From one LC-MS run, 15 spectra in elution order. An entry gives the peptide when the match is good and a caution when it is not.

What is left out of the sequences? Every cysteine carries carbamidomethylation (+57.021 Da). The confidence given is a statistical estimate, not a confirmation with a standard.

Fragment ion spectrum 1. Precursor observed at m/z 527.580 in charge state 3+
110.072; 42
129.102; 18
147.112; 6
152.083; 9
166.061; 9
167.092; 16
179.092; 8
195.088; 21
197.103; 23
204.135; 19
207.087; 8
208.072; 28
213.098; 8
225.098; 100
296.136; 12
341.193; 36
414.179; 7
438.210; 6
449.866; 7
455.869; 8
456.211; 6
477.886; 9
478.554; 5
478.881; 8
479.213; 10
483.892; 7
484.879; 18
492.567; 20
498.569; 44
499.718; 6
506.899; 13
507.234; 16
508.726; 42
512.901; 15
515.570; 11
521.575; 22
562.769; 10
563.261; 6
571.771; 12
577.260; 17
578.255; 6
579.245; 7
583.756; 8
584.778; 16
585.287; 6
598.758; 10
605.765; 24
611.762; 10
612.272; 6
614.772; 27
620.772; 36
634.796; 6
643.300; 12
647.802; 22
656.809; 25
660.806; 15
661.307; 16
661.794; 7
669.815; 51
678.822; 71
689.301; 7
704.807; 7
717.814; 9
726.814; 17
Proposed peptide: SHANIGTIGHVDHGK plus a calcium ion in place of two protons (+37.947 Da), site not determined (prob. 40%)
Neutral mass: 1579.718 Da
What each peak is: {"b(2)+": 225.098, "y(13)++": 678.822, "y(13)-H2O++": 669.815, "y(14)+++": 498.569, "imm H": 110.072, "y(3)+": 341.193, "b(12)++": 620.772, "a(2)+": 197.103, "parent-H2O+++": 521.575, "internal-GH": 195.088, "y(2)+": 204.135, "y(1)-H2O+": 129.102, "internal-GH-CO": 167.092, "y(12)++": 643.300, "b(3)+": 296.136, "b(12)-H2O++": 611.762, "b(14)++": 717.814, "b(2)-H2O+": 207.087, "b(13)++": 689.301, "y(1)+": 147.112, "b(6)-NH3+": 563.261}

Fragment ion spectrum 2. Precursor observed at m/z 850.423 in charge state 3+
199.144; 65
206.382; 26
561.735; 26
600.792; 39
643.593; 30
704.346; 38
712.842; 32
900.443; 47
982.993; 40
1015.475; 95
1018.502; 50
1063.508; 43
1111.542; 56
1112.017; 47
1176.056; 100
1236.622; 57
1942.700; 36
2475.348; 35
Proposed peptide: unidentified
Neutral mass: 2548.247 Da

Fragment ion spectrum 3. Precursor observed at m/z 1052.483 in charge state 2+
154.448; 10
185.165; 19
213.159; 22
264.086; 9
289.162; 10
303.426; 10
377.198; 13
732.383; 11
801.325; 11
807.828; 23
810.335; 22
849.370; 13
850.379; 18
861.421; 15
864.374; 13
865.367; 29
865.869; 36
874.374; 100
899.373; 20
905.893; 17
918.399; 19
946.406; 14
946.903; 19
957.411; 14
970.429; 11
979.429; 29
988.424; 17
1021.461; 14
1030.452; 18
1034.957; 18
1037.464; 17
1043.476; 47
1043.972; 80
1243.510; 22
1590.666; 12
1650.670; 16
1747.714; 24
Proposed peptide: LVGSPPGYVGYDEGGQLTEK plus a calcium ion in place of two protons (+37.947 Da), site not determined (prob. 40%)
Neutral mass: 2102.951 Da
What each peak is: {"y(16)++": 874.374, "parent-NH3++": 1043.972, "parent-H2O++": 1043.476, "y(16)-NH3++": 865.869, "y(16)-H2O++": 865.367, "y(16)+": 1747.714, "b(12)+": 1243.510, "b(2)+": 213.159, "y(18)++ isotope": 946.903, "a(2)+": 185.165, "y(15)+": 1650.670, "y(8)+": 861.421, "y(18)++": 946.406, "y(3)+": 377.198, "y(7)+": 732.383}

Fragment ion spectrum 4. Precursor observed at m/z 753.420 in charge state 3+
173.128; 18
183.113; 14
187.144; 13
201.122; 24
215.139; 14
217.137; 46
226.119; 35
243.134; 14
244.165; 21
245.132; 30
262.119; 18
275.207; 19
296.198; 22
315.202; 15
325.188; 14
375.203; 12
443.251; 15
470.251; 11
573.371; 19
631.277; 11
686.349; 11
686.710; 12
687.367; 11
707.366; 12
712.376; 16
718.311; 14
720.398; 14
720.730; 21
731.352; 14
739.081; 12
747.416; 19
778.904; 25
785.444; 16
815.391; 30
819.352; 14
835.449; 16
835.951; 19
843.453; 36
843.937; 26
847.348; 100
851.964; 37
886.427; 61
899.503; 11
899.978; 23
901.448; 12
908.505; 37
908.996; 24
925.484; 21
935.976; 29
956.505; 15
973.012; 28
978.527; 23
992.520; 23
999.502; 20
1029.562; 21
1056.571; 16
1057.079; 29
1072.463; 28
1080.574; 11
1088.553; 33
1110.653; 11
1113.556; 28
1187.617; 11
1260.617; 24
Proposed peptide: VTLELGGKSPNIILPDANLKK with a calcium ion in place of two protons (+37.947 Da); the site is not settled (prob. 40%)
Neutral mass: 2257.238 Da
What each peak is: {"y(17)++": 908.505, "y(16)++": 851.964, "b(16)++": 843.453, "b(20)++ isotope": 1057.079, "b(18)++": 935.976, "y(18)++": 973.012, "b(2)+": 201.122, "b(19)++": 992.520, "y(17)-NH3++": 899.978, "b(3)-H2O+": 296.198, "y(19)++": 1029.562, "y(20)+++ isotope": 720.730, "parent-H2O+++": 747.416, "y(2)+": 275.207, "y(5)+": 573.371, "a(2)+": 173.128, "b(20)++": 1056.571, "b(4)+": 443.251, "b(2)-H2O+": 183.113, "internal-PNI": 325.188, "y(20)+++": 720.398, "y(19)+++": 686.710, "y(12)++": 687.367, "y(17)-H2O++": 899.503}

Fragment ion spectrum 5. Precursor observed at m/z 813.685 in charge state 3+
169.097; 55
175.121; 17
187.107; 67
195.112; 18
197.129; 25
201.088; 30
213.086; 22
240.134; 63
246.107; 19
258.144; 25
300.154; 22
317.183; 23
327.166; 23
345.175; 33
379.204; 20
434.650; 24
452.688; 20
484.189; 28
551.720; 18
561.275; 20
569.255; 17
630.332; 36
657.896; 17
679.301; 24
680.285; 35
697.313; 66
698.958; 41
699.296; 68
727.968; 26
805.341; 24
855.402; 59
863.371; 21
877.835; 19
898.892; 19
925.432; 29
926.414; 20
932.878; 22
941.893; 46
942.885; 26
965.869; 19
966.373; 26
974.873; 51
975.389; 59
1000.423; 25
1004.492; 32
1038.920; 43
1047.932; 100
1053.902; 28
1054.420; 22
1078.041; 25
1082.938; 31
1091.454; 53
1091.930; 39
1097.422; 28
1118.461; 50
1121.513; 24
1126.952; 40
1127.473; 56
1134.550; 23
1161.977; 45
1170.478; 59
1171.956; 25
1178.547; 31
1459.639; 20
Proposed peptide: VSASPDSADVYMGPVIDQGSYDK with a potassium ion in place of a proton (+37.956 Da); the site is not settled (prob. 40%)
Neutral mass: 2438.033 Da
What each peak is: {"y(19)++": 1047.932, "b(2)+": 187.107, "y(6)+": 697.313, "b(3)-H2O+": 240.134, "y(22)++": 1170.478, "b(2)-H2O+": 169.097, "y(20)++": 1091.454, "y(21)-NH3++": 1118.461, "y(17)++": 941.893, "y(22)-NH3++": 1161.977, "y(19)-H2O++": 1038.920, "y(21)++": 1126.952, "y(6)-NH3+": 680.285, "b(4)+": 345.175, "y(20)-NH3++": 1082.938, "y(11)+": 1178.547, "y(8)+": 925.432, "y(20)+++": 727.968, "internal-PV": 197.129, "b(3)+": 258.144, "y(6)-H2O+": 679.301, "b(4)-H2O+": 327.166, "a(4)+": 317.183, "y(17)-H2O++": 932.878, "internal-PD": 213.086, "y(10)++": 561.275, "internal-SAS": 246.107, "y(5)+": 569.255}

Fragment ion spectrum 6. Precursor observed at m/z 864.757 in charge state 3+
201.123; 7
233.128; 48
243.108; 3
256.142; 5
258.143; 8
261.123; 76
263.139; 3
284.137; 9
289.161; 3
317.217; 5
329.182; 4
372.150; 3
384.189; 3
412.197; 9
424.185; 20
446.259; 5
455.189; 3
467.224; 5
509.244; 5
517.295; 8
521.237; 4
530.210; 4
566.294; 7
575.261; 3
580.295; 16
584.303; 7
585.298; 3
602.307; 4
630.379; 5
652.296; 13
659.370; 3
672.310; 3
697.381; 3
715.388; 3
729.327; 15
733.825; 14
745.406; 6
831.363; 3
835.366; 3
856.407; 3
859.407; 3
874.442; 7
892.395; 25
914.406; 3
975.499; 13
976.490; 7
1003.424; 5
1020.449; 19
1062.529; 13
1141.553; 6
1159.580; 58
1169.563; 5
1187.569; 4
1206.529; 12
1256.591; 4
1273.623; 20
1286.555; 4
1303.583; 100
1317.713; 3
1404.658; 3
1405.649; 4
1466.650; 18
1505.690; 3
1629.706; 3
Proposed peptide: SIGASSVIEGGQTMNPSTEDIAEAVK at M+1 (prob. 99%)
Modifications: none
Bond coverage: 17 of 25
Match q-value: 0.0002
Protein match: Dihydroxyacetone/glyceraldehyde kinase (BATR1942_05715, A0ABM5LWF2)
Location: 359-384
Neutral mass: 2591.249 Da (M+1 peak)
What each peak is: {"y(11)+": 1159.580, "y(12)+": 1273.623, "y(11)++": 580.295, "y(9)+": 975.499, "y(10)+": 1062.529, "b(3)+": 258.143, "y(5)+": 517.295, "b(7)-H2O+": 584.303, "y(8)+": 874.442, "b(2)+": 201.123, "y(7)+": 745.406, "y(11)-H2O+": 1141.553, "y(4)+": 446.259, "y(3)+": 317.217, "b(13)-H2O+": 1169.563, "y(6)+": 630.379, "b(4)+": 329.182, "b(13)+": 1187.569, "b(7)+": 602.307, "internal-PSTED": 530.210, "y(12)-NH3+": 1256.591, "y(13)+ isotope": 1405.649, "y(13)+": 1404.658, "y(14)+": 1505.690, "internal-GGQ": 243.108, "b(8)+": 715.388, "internal-EGGQ": 372.150, "b(8)-H2O+": 697.381}

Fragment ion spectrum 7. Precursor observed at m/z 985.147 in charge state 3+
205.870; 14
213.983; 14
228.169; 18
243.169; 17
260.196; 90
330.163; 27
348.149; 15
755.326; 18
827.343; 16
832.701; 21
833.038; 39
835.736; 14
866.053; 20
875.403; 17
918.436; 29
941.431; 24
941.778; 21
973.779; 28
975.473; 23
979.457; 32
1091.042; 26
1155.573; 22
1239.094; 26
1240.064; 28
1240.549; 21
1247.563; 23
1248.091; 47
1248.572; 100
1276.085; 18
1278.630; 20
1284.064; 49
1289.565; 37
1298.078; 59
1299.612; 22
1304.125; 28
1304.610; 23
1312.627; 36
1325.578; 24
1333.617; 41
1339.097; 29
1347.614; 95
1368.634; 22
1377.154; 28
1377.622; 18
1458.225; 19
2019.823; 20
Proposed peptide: SLEEGQEVSFEIVEGNRGPQASNVVKL with a calcium ion in place of two protons (+37.947 Da) (unlocalised) (prob. 40%)
Neutral mass: 2952.419 Da
What each peak is: {"b(23)++": 1248.572, "b(25)++": 1347.614, "y(2)+": 260.196, "b(24)++": 1298.078, "y(23)++": 1248.091, "b(24)-NH3++": 1289.565, "y(24)++": 1312.627, "parent-NH3+++": 979.457, "b(25)-NH3++": 1339.097, "y(25)+++": 918.436, "y(25)++": 1377.154, "y(24)-NH3++": 1304.125, "b(3)+": 330.163, "y(23)-H2O++": 1239.094, "y(20)++": 1091.042, "b(9)-H2O+": 941.431, "y(25)-NH3++": 1368.634, "y(21)++": 1155.573, "b(7)-H2O+": 755.326, "internal-VK": 228.169, "y(2)-NH3+": 243.169}

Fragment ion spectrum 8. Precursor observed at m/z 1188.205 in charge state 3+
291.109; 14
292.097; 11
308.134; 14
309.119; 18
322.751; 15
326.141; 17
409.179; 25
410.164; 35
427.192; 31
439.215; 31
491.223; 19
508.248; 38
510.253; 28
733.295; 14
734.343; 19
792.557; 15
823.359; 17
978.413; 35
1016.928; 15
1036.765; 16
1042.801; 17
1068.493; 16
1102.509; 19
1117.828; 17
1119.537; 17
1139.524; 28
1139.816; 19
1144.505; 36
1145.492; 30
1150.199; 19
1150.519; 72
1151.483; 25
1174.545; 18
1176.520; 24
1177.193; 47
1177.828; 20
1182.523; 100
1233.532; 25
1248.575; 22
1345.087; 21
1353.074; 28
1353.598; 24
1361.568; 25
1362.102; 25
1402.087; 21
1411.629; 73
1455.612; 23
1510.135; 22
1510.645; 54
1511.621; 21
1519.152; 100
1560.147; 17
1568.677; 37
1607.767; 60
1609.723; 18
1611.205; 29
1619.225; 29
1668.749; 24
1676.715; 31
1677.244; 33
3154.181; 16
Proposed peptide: NPNTVSEVQELSESQFQPVYEQSGLSHAYEK, carrying a calcium ion in place of two protons (+37.947 Da) at an undetermined site (prob. 40%)
Neutral mass: 3561.593 Da
What each peak is: {"y(26)++": 1519.152, "parent-NH3+++": 1182.523, "y(12)+": 1411.629, "y(14)+": 1607.767, "y(26)-NH3++": 1510.645, "b(5)-H2O+": 508.248, "y(27)++": 1568.677, "b(4)-NH3+": 410.164, "b(4)+": 427.192, "y(3)+": 439.215, "y(28)++": 1619.225, "y(4)+": 510.253, "y(23)-NH3++": 1353.074, "y(23)++": 1361.568, "b(4)-H2O+": 409.179, "y(20)++": 1176.520, "y(11)+": 1248.575, "y(26)-H2O++": 1510.135, "internal-SQFQ": 491.223, "y(6)+": 734.343, "y(10)-NH3+": 1102.509, "b(3)-NH3+": 309.119, "y(29)+++": 1117.828, "y(10)+": 1119.537, "b(3)+": 326.141, "b(3)-H2O+": 308.134}

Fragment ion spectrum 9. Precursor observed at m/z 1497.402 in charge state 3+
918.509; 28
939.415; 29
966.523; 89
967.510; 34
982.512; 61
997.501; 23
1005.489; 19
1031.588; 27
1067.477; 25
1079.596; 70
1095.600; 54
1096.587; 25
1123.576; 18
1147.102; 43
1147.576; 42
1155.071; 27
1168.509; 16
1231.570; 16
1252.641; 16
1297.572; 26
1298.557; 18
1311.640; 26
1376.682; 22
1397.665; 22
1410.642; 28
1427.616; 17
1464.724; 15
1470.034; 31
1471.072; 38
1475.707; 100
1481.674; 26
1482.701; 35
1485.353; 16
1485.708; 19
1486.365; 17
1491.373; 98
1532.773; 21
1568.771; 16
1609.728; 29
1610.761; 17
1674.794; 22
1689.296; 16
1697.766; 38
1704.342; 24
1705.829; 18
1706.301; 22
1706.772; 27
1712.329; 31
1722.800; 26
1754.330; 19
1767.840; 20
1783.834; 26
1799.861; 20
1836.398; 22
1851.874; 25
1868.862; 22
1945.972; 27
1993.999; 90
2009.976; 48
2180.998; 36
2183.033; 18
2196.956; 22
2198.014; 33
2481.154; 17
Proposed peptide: LADLMEEHQTELAQLETLDNGKPISETTNGDIPLAIEHM(ox)R at M+1 (prob. 85%)
Modifications: oxidation on M39
Bond coverage: 15 of 39
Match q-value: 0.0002
Protein match: Aldehyde dehydrogenase (BATR1942_08325, A0ABM5LXD2)
Location: 90-129
Neutral mass: 4489.184 Da (M+1 peak)
What each peak is: {"parent-NH3+++": 1491.373, "y(8)+": 982.512, "y(9)+": 1095.600, "y(18)+": 2009.976, "b(31)++": 1697.766, "b(19)+": 2180.998, "y(13)+": 1482.701, "b(8)+": 939.415, "b(14)+": 1609.728, "y(8)-CH4SO+": 918.509, "b(12)+": 1410.642, "y(9)-CH4SO+": 1031.588, "y(21)++": 1155.071, "y(18)-CH4SO+": 1945.972, "b(13)+": 1481.674, "b(15)+": 1722.800, "b(11)+": 1297.572, "b(16)+": 1851.874, "b(9)+": 1067.477, "y(16)+": 1799.861, "b(32)++": 1754.330, "y(18)++": 1005.489, "b(15)-NH3+": 1705.829, "b(22)-H2O++": 1231.570, "b(10)+": 1168.509, "b(31)-NH3++": 1689.296, "y(13)-H2O+": 1464.724}

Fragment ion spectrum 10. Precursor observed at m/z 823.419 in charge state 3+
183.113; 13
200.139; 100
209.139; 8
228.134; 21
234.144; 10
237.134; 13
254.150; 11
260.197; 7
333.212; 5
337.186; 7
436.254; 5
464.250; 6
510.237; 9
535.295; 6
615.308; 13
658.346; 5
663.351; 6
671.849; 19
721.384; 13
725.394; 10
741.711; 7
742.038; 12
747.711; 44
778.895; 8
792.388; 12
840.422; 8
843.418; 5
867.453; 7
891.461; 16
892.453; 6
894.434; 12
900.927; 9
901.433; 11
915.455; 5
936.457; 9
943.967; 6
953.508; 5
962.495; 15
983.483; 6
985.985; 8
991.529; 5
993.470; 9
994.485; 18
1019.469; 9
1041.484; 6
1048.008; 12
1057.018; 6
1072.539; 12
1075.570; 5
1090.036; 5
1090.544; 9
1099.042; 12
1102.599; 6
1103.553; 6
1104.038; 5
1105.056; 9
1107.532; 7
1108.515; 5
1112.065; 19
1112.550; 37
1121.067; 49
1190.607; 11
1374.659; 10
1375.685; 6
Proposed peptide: NIPGVTVVQADGINVLDVVNHEK + a calcium ion in place of two protons (+37.947 Da) (site open) (prob. 40%)
Neutral mass: 2467.235 Da
What each peak is: {"a(2)+": 200.139, "y(21)++": 1121.067, "y(21)+++": 747.711, "y(21)-NH3++": 1112.550, "b(2)+": 228.134, "y(21)-H2O++": 1112.065, "y(18)++": 994.485, "y(20)++": 1072.539, "y(16)++": 894.434, "internal-PGV": 254.150, "y(6)+": 725.394, "y(4)-NH3+": 510.237, "y(18)-NH3++": 985.985, "y(7)+": 840.422, "y(17)++": 943.967, "b(5)-NH3+": 464.250, "y(8)+": 953.508}

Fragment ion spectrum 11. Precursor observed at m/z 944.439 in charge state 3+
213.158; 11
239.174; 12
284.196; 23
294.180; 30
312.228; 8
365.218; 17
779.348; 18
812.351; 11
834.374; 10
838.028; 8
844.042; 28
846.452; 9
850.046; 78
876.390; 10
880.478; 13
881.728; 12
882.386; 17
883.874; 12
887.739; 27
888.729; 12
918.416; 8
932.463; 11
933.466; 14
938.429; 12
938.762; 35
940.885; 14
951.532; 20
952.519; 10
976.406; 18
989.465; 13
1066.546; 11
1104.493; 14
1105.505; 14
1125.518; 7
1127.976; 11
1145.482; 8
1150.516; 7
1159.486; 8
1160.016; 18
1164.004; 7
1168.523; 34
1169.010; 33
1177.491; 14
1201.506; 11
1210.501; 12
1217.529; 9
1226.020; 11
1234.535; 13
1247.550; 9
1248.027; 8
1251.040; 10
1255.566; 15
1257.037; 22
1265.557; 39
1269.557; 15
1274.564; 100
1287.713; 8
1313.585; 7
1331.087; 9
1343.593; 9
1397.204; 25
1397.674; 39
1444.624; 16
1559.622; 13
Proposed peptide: GILPDSNEEVVRESSDDAPFSALAFK plus a calcium ion in place of two protons (+37.947 Da), site not determined (prob. 40%)
Neutral mass: 2830.295 Da
What each peak is: {"y(23)++": 1274.564, "y(23)-H2O++": 1265.557, "parent-NH3+++": 938.762, "y(21)++": 1168.523, "b(22)-NH3++": 1169.010, "y(2)+": 294.180, "b(3)+": 284.196, "y(9)+": 951.532, "b(18)++": 976.406, "y(21)-NH3++": 1160.016, "y(3)+": 365.218, "b(24)++": 1269.557, "b(17)++": 940.885, "b(22)++": 1177.491, "y(10)+ isotope": 1105.505, "y(10)+": 1104.493, "y(8)+": 880.478, "parent-H2O+++": 938.429, "y(22)++": 1226.020, "y(11)-H2O+": 1201.506, "y(24)++": 1331.087, "y(22)-NH3++": 1217.529, "y(21)-H2O++": 1159.486}

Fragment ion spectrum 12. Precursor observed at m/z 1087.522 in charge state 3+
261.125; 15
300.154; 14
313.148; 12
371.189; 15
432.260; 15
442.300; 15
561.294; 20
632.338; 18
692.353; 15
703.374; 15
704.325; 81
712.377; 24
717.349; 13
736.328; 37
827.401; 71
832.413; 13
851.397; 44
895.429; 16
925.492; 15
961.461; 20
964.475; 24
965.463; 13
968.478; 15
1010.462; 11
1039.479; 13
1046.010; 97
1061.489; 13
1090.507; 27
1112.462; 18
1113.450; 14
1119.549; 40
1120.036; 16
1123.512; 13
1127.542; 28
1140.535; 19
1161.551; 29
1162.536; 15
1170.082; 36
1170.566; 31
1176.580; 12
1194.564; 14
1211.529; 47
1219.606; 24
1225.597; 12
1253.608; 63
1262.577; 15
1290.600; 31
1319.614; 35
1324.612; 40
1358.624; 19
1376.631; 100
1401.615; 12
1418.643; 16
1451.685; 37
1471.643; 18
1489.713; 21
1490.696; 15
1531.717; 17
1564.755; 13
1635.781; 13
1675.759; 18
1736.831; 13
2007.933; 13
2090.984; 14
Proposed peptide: AFNEDPETHAVIM(ox)IGEIGGTAEEEAAEWVK at M+1 (prob. 90%)
Modifications: oxidation on M13
Bond coverage: 15 of 29
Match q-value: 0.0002
Protein match: Succinate--CoA ligase [ADP-forming] subunit alpha (sucD, A0ABM5LWL2)
Location: 194-223
Neutral mass: 3259.544 Da (M+1 peak)
What each peak is: {"y(13)+": 1376.631, "b(11)+": 1211.529, "b(12)+": 1324.612, "b(13)++": 736.328, "y(12)+": 1319.614, "y(9)+": 1090.507, "y(14)+": 1489.713, "y(8)+": 961.461, "y(13)-H2O+": 1358.624, "y(16)+": 1675.759, "y(5)+": 632.338, "b(10)+": 1112.462, "b(13)+": 1471.643, "y(11)+": 1262.577, "y(6)+": 703.374, "y(3)+": 432.260, "internal-IGE": 300.154, "y(7)+": 832.413}

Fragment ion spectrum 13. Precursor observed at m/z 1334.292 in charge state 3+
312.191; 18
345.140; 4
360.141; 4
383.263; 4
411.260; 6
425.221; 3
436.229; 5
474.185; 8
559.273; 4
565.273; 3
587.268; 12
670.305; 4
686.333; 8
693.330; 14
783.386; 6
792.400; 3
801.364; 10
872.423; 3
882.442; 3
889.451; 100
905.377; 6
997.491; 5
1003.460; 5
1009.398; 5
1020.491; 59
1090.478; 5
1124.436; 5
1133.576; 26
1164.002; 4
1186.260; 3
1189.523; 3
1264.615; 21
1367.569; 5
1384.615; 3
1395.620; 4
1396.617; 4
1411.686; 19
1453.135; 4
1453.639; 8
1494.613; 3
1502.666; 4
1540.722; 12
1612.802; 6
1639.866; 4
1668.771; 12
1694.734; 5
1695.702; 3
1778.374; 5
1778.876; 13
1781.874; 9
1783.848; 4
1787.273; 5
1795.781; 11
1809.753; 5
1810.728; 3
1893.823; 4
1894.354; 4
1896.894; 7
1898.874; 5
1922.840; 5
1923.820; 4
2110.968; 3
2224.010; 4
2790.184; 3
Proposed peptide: TLPVPMMNIVN(deam)GGEHADNNVDIQEFMIMPVGAENFR (prob. 90%)
Modifications: deamidation on N11
Bond coverage: 19 of 35
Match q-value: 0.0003
Protein match: Enolase (eno, A0ABN3ZFQ3)
Location: 141-176
Neutral mass: 3999.854 Da
What each peak is: {"y(8)+": 889.451, "y(9)+": 1020.491, "y(10)+": 1133.576, "y(11)+": 1264.615, "y(12)+": 1411.686, "b(3)+": 312.191, "y(6)+": 693.330, "internal-PMMNI": 587.268, "y(14)+": 1668.771, "y(13)+": 1540.722, "y(15)+": 1781.874, "y(26)++ isotope": 1453.639, "internal-PMMN": 474.185, "internal-PMMNIV": 686.333, "y(16)+": 1896.894, "b(4)+": 411.260, "b(19)++": 1003.460, "y(3)+": 436.229, "internal-PMM": 360.141, "a(4)+": 383.263, "y(27)++": 1502.666, "internal-PVPMMN": 670.305, "y(25)++": 1395.620, "y(26)++": 1453.135, "y(4)+": 565.273, "y(7)+": 792.400, "y(15)-H2O++": 882.442, "y(8)-NH3+": 872.423, "internal-PVPM": 425.221}

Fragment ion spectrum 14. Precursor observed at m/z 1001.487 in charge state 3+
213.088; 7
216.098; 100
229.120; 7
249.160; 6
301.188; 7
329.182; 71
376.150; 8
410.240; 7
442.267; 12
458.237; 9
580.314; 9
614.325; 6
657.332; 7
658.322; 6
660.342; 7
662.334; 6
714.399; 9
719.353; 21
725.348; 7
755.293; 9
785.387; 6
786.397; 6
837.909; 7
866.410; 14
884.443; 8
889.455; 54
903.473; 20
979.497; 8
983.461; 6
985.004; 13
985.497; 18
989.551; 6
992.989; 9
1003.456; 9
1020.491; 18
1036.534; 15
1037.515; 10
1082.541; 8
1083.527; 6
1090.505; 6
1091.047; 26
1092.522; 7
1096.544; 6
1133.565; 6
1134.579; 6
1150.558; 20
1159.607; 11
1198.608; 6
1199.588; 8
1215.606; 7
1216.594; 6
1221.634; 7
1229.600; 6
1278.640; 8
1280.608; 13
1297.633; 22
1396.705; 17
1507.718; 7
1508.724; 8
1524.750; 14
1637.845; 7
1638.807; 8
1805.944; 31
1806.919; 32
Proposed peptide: TNIIYTDPDYPALQVFNGLFGGFSHSK at M+1 (prob. 75%)
Neutral mass: 3001.439 Da (M+1 peak)
What each peak is: {"b(2)+": 216.098, "b(3)+": 329.182, "y(17)+": 1805.944, "y(20)++": 1091.047, "y(12)+": 1297.633, "y(7)+": 719.353, "y(17)++": 903.473, "y(11)+": 1150.558, "y(18)++ isotope": 985.497, "y(13)+": 1396.705, "y(10)+": 1036.534, "y(8)+": 866.410, "y(14)+": 1524.750, "y(23)++": 1280.608, "y(18)++": 985.004, "b(4)+": 442.267, "y(4)+": 458.237, "y(9)+": 979.497, "internal-PDY": 376.150, "y(14)-NH3+ isotope": 1508.724, "y(20)-NH3++": 1082.541, "internal-PALQ": 410.240, "internal-DP": 213.088, "a(3)+": 301.188, "y(15)+": 1637.845, "y(14)-NH3+": 1507.718, "y(6)+": 662.334}

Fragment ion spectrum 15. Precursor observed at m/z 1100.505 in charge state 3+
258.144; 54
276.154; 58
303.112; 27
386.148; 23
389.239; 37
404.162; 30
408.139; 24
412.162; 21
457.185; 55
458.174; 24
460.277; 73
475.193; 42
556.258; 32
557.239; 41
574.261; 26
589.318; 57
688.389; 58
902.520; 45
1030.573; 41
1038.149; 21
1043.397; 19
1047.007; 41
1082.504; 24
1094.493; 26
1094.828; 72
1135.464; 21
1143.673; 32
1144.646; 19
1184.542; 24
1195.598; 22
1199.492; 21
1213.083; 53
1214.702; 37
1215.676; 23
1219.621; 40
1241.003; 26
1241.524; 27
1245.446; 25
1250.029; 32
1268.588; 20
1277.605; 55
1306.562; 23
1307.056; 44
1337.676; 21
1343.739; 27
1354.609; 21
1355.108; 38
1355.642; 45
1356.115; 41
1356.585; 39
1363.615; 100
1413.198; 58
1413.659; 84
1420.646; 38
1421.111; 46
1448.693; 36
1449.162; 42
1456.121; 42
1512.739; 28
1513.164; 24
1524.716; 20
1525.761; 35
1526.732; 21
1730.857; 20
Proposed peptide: GMNTAVGDEGGFAPNLGSNEEALQTIVEAIEK plus a calcium ion in place of two protons (+37.947 Da), site not determined (prob. 90%)
Protein match: Enolase (eno, A0ABN3ZFQ3)
Location: 197-228
Neutral mass: 3298.493 Da
What each peak is: {"y(26)++": 1363.615, "y(4)+": 460.277, "parent-NH3+++": 1094.828, "y(6)+": 688.389, "y(2)+": 276.154, "y(5)+": 589.318, "b(5)-H2O+": 457.185, "y(24)++": 1277.605, "y(2)-H2O+": 258.144, "y(8)+": 902.520, "b(5)+": 475.193, "b(6)-NH3+": 557.239, "y(9)+": 1030.573, "y(26)-NH3++": 1355.108, "y(11)+": 1214.702, "y(3)+": 389.239, "y(28)++": 1448.693, "b(6)-H2O+": 556.258, "y(10)+": 1143.673, "b(4)+": 404.162, "y(12)+": 1343.739, "b(3)+": 303.112, "b(6)+": 574.261, "parent-H2O+++": 1094.493, "b(13)+": 1245.446, "b(5)-NH3+": 458.174, "b(4)-H2O+": 386.148, "y(26)-H2O++": 1354.609, "y(16)+": 1730.857, "y(24)-H2O++": 1268.588}

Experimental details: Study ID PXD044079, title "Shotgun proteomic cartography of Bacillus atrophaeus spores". The biological material was derived from Bacillus atrophaeus ATCC 9372. Shotgun proteomics was used to catalogue the proteome of Bacillus atrophaeus spores, a biological indicator used to test decontamination procedures. Four spore protein samples were analysed. The sample: strain: ATCC 9372; material: spores; extract: SDS-PAGE single band, trypsin digest. Digested with trypsin. Instrument: Q Exactive HF.